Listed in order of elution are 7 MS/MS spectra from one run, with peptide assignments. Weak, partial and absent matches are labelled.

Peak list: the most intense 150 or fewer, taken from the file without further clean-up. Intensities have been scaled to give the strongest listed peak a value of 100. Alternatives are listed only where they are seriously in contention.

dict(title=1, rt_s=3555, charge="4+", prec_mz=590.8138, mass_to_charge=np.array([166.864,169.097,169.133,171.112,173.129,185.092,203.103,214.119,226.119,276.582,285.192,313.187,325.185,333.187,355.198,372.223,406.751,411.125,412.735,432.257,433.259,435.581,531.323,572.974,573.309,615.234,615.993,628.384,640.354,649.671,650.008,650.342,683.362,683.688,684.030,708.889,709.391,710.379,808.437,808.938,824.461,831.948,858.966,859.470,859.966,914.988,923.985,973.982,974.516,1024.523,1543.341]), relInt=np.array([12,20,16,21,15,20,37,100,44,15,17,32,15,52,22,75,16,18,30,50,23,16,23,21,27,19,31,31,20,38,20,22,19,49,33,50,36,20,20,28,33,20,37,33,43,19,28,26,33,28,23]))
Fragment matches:
y3 +PQK: 372.223
y7: 824.461
y7^2: 412.735
y12^2: 640.354
y13^2 +H: 708.889
y15^2 +AQ: 808.437
y16^2 +T: 858.966
y16^3: 572.974
y17^3 +E: 615.993
y18^3 +T: 649.671
y19^2 +T: 1024.523
y19^3: 683.362
b3 +AAA: 214.119
b4 +V: 313.187
y3-17: 355.198
y6-17: 710.379
a4: 285.192
internal AV: 171.112
internal TT-18: 185.092
internal TT: 203.103
internal PQ: 226.119
internal PQV: 325.185
y16^3 isotope: 573.309
y18^3 isotope: 650.008
y18^3 2nd isotope: 650.342
y13^2 isotope: 709.391
y15^2 isotope: 808.938
y16^2 isotope: 859.470
y16^2 2nd isotope: 859.966
Ranked matches:
1. AAAVTTETAQHAQGAKPQVQPQK 90%
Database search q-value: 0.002
Source protein: Ferrochelatase, mitochondrial (FECH, P22830)
Position in protein: 42-64
Organism: Homo sapiens
Peptide ends: one end was not made by the enzyme

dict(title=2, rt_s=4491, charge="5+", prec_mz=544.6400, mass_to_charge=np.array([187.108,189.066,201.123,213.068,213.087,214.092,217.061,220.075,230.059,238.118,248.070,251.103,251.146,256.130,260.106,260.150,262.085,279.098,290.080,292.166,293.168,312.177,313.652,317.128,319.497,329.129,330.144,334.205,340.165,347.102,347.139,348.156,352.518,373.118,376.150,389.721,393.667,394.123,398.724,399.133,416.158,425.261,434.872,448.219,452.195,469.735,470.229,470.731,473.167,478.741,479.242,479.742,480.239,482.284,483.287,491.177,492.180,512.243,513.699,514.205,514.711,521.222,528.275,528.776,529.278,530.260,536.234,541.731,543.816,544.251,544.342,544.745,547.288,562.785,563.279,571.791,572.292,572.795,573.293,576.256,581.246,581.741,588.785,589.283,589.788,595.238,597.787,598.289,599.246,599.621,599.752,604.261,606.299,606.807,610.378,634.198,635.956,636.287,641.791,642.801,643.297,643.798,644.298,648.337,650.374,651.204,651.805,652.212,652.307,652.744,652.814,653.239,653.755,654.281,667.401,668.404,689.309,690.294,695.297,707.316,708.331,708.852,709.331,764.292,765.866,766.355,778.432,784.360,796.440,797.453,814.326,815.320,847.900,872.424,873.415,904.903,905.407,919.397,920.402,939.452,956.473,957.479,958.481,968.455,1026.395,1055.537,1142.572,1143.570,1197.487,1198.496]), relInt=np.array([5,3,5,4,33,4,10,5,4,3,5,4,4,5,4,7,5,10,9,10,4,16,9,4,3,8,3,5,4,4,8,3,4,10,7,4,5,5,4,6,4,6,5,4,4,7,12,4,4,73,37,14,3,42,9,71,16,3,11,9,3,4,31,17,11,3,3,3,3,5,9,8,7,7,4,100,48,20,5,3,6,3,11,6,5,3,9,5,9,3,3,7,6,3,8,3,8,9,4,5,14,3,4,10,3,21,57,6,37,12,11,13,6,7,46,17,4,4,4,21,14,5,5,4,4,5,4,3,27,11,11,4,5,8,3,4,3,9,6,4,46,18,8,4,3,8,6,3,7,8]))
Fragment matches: none
Ranked matches: no confident match

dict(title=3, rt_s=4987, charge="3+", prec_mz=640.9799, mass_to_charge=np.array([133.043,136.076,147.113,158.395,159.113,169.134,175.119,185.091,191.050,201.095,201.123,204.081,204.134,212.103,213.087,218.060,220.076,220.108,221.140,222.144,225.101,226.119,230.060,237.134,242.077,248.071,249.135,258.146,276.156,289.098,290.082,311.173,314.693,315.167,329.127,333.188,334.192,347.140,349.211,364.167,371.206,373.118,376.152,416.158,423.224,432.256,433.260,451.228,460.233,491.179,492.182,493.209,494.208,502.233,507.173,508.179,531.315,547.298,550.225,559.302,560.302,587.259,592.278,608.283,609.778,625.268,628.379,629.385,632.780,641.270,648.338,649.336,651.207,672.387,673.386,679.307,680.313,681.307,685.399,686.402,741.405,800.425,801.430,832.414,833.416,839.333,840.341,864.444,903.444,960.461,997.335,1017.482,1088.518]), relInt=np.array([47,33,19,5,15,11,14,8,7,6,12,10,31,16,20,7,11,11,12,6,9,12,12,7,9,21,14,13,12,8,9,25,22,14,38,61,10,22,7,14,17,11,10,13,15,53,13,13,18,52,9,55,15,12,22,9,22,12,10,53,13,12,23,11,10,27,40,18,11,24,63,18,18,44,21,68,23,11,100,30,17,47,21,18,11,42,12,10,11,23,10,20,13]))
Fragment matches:
y1 +K: 147.113
y2 +E: 276.156
b7: 832.414
b8 +Q: 960.461
b9 +Q: 1088.518
y2-18: 258.146
b3-64: 226.119
b7 isotope: 833.416
Ranked matches:
1. AM(+15.99)AEWVKQQAEREAEK with an M+1 precursor 20%
2. AMAEW(+15.99)VKQQAEREAEK with an M+1 precursor 10%

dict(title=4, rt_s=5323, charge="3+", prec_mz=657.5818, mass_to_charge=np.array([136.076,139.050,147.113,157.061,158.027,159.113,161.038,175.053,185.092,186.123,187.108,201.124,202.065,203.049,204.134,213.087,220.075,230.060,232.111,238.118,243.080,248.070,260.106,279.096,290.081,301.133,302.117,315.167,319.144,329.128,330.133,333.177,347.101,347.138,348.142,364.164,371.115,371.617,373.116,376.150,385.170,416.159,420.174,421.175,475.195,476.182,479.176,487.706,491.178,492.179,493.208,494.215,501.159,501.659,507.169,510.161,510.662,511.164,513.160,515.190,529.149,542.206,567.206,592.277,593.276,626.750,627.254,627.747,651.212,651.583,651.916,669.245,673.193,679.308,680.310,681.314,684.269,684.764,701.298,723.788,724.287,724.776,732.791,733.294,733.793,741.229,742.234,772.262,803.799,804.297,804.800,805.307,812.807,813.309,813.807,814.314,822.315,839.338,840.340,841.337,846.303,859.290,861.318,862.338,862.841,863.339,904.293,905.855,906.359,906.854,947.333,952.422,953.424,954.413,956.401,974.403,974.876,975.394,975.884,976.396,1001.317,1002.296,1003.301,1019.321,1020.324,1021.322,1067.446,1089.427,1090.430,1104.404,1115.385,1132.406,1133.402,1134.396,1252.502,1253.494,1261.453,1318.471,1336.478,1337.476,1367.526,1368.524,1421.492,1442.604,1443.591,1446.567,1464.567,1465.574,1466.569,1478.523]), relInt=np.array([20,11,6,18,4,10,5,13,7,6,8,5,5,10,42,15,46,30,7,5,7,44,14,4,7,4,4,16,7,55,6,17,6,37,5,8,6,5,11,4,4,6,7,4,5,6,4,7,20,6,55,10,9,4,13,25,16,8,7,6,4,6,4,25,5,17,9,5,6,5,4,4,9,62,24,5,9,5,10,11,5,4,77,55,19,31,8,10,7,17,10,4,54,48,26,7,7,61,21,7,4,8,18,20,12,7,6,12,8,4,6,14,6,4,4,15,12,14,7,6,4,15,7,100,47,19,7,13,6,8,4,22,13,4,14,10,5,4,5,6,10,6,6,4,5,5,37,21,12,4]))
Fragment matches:
y1 +K: 147.113
y2 +G: 204.134
y3 +E: 333.177
y4 +C(+57.02): 493.208
y5 +V: 592.277
y6 +S: 679.308
y7 +C(+57.02): 839.338
y7^2: 420.174
y8 +L: 952.422
y9 +D(+21.98): 1089.427
y10 +Y: 1252.502
y10^2: 626.750
y11 +D: 1367.526
y11^2: 684.269
y12 +P: 1464.567
y12^2: 732.791
y13^2 +C(+57.02): 812.807
y13^3: 542.206
y14^2 +V: 862.338
y15^2 +S: 905.855
b2 +C(+57.02)S: 248.070
b3 +V: 347.138
b4 +C(+57.02): 507.169
b8: 1019.321
b9 +L: 1132.406
b12 +C(+57.02)SV: 1478.523
y2-18: 186.123
y2-17: 187.108
y3-18: 315.167
y4-18: 475.195
y4-17: 476.182
y7-17: 822.315
y12-18: 1446.567
y12-18^2: 723.788
y13-18^2: 803.799
y13-17^2: 804.297
b2-18: 230.060
b3-18: 329.128
b8-18: 1001.317
a2: 220.075
a3: 319.144
a4: 479.176
a9: 1104.404
prec-18^3: 651.583
internal PD-28: 185.092
internal PD: 213.087
internal VC(+57.02)-28: 232.111
internal VC(+57.02): 260.106
internal DY: 279.096
internal C(+57.02)E: 290.081
internal C(+57.02)EG: 347.101
internal C(+57.02)PD: 373.116
internal PDY: 376.150
internal PDYD(+21.98): 513.160
imm. Y: 136.076
b3-18 isotope: 330.133
b3 isotope: 348.142
y4 isotope: 494.215
y5 isotope: 593.276
y10^2 isotope: 627.254
prec-18^3 isotope: 651.916
y6 isotope: 680.310
y6 2nd isotope: 681.314
y11^2 isotope: 684.764
y12-18^2 isotope: 724.287
y12^2 isotope: 733.294
y12^2 2nd isotope: 733.793
y13-17^2 isotope: 804.800
y13-17^2 2nd isotope: 805.307
y13^2 isotope: 813.309
y13^2 2nd isotope: 813.807
y13^2 3rd isotope: 814.314
y7 isotope: 840.340
y7 2nd isotope: 841.337
y14^2 isotope: 862.841
y14^2 2nd isotope: 863.339
y15^2 isotope: 906.359
y15^2 2nd isotope: 906.854
y8 isotope: 953.424
b8 isotope: 1020.324
b8 2nd isotope: 1021.322
y9 isotope: 1090.430
b9 isotope: 1133.402
b9 2nd isotope: 1134.396
y11 isotope: 1368.524
y12 isotope: 1465.574
y12 2nd isotope: 1466.569
Ranked matches:
1. C(+57.02)SVC(+57.02)PDYDLC(+57.02)SVC(+57.02)EGK and a sodium ion in place of a proton (+21.982 Da), position not fixed by the fragments 90%
Source protein: Sequestosome-1 (SQSTM1, Q13501)
Position in protein: 142-157
Organism: Homo sapiens

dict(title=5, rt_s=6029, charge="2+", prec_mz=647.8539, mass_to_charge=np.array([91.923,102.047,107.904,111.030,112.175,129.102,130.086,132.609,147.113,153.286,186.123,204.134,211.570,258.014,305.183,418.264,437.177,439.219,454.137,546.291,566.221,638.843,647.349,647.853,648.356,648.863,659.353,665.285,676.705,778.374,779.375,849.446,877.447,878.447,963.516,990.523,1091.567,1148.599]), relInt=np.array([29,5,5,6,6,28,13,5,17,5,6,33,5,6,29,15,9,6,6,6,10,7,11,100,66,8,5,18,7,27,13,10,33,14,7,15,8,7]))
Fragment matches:
y1 +K: 147.113
y2 +G: 204.134
y3 +T: 305.183
y4 +L: 418.264
b8: 778.374
b9 +V: 877.447
b9^2: 439.219
b10 +L: 990.523
b11 +T: 1091.567
b11^2: 546.291
b12 +G: 1148.599
y1-18: 129.102
y1-17: 130.086
y2-18: 186.123
prec-18^2: 638.843
prec^2: 647.853
prec^2 isotope: 648.356
prec^2 2nd isotope: 648.863
b8 isotope: 779.375
b9 isotope: 878.447
Ranked matches:
1. HIENGGVAVLTGK 45%
2. TSFFRRAPQGK 20%

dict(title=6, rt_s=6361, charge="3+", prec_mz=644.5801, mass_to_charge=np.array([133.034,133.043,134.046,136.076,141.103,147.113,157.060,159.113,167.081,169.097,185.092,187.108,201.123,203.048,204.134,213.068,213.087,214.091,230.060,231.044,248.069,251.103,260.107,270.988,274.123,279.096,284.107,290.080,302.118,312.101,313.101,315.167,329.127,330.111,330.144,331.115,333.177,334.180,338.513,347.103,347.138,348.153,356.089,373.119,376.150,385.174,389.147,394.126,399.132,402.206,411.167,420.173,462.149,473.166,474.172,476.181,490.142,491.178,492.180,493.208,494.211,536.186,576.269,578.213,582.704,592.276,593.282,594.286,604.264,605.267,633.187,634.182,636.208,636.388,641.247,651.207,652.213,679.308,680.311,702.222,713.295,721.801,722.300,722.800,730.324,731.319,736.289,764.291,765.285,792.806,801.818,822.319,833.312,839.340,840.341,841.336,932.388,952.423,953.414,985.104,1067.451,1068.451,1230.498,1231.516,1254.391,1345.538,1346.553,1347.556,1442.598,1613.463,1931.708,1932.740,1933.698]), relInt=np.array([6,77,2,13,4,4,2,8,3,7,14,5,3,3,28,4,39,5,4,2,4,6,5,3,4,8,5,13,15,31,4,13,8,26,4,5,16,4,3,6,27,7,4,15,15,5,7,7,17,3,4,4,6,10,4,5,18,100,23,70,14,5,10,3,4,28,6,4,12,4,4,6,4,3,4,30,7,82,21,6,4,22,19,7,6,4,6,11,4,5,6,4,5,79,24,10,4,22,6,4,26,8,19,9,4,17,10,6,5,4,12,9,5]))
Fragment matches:
y1 +K: 147.113
y2 +G: 204.134
y3 +E: 333.177
y4 +C(+57.02): 493.208
y5 +V: 592.276
y6 +S: 679.308
y7 +C(+57.02): 839.340
y7^2: 420.173
y8 +L: 952.423
y9 +D: 1067.451
y11 +DY: 1345.538
y12 +P: 1442.598
y12^2: 721.801
y13^2 +C(+57.02): 801.818
b2 +C(+39.99)S: 231.044
b3 +V: 330.111
b4 +C(+57.02): 490.142
b6 +PD: 702.222
y2-17: 187.108
y3-18: 315.167
y4-17: 476.181
y7-17: 822.319
y7-18^2: 411.167
y13-18^2: 792.806
b3-18: 312.101
a2: 203.048
a3: 302.118
a4: 462.149
internal PD-28: 185.092
internal PD: 213.087
internal C(+57.02)S-18: 230.060
internal C(+57.02)S: 248.069
internal DY-28: 251.103
internal VC(+57.02): 260.107
internal LC(+57.02): 274.123
internal DY: 279.096
internal C(+57.02)E: 290.080
internal SVC(+57.02)-18: 329.127
internal C(+57.02)EG: 347.103
internal SVC(+57.02): 347.138
internal C(+57.02)PD: 373.119
internal PDY: 376.150
internal DLC(+57.02): 389.147
internal DYD: 394.126
internal PDYD: 491.178
internal PDYDL: 604.264
internal PDYDLC(+57.02): 764.291
imm. C(cam): 133.043
imm. Y: 136.076
imm. C(cam) isotope: 134.046
internal PD isotope: 214.091
b3-18 isotope: 313.101
b3 isotope: 331.115
y3 isotope: 334.180
internal PDYD isotope: 492.180
y4 isotope: 494.211
y5 isotope: 593.282
y5 2nd isotope: 594.286
internal PDYDL isotope: 605.267
y6 isotope: 680.311
y12^2 isotope: 722.300
y12^2 2nd isotope: 722.800
y7 isotope: 840.341
y9 isotope: 1068.451
y11 isotope: 1346.553
y11 2nd isotope: 1347.556
Ranked matches:
1. C(+39.99)SVC(+57.02)PDYDLC(+57.02)SVC(+57.02)EGK 75%

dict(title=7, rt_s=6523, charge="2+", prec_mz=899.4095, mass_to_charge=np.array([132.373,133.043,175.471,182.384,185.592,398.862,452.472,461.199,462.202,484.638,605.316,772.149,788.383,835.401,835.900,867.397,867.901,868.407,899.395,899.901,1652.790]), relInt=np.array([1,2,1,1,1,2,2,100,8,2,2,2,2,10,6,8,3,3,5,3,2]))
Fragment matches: none
Ranked matches: unassigned

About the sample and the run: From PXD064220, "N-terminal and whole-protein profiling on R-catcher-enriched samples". The sample originates from Homo sapiens. Recorded for this sample: material: cell line lysate, R-catcher-enriched proteins; treatment: R-catcher pull-down (N-terminal arginylation binder); extract: whole-protein tryptic digest, high-pH RPLC fractionated; fraction: high-pH fraction 04. Digestion enzyme: trypsin. Peptides were fragmented with HCD and the spectra were recorded on Q Exactive.